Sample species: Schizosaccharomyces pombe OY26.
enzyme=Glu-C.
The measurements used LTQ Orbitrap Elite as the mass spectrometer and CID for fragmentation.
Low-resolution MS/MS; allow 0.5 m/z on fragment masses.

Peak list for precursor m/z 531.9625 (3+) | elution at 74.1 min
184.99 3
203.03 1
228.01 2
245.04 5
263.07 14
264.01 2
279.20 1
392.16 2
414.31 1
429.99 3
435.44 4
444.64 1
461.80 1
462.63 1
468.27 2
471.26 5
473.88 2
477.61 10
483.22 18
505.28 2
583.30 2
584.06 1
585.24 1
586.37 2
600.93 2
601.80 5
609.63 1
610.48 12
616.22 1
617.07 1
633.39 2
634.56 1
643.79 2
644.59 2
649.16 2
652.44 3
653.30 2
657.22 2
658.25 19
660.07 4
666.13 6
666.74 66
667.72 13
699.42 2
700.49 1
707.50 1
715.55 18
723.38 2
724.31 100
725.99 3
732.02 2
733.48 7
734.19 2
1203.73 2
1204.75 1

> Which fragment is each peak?
b12++ = 724.31; b11++ = 666.74; b11-NH3++ = 658.25; b12+++ = 483.22; y2+ = 263.07; y12++ = 733.48; b4+ = 471.26; y2-H2O+ = 245.04; b5+ = 586.37

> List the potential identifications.
KTLKDLKLDYLDE
Reliability: 99%

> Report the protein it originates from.
Uncharacterized oxidoreductase C26F1.07 (SPAC26F1.07, Q10494), residues 102 to 114.